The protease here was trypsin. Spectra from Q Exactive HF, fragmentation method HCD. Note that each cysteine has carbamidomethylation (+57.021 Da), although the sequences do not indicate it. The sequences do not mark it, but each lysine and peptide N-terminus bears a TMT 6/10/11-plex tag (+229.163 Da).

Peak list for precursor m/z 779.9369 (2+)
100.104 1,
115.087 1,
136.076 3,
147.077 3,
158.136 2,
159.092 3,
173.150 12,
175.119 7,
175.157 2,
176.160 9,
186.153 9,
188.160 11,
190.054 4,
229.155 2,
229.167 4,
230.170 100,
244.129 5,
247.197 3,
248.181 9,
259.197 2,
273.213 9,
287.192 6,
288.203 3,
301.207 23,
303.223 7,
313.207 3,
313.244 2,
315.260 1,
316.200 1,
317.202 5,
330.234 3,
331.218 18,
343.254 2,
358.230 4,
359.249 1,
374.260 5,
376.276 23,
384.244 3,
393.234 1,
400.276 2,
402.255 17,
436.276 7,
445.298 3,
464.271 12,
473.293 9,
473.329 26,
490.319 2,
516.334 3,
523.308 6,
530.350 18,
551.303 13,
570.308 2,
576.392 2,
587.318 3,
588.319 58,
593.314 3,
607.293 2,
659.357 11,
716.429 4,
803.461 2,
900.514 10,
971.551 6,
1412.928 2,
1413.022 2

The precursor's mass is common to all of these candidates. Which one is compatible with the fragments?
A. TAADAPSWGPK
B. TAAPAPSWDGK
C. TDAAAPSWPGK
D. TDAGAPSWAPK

The answer is A, TAADAPSWGPK.

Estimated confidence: very strong
Identified fragments:
* 376.276 = y1 +K
* 473.329 = y2 +P
* 530.350 = y3 +G
* 716.429 = y4 +W
* 803.461 = y5 +S
* 900.514 = y6 +P
* 971.551 = y7 +A
* 331.218 = b1 +T
* 402.255 = b2 +A
* 473.293 = b3 +A
* 588.319 = b4 +D
* 659.357 = b5 +A
* 359.249 = y1-NH3
* 384.244 = b2-H2O
* 570.308 = b4-H2O
* 303.223 = a1
* 374.260 = a2
* 445.298 = a3
* 159.092 = imm. W
* 230.170 = cleaved tag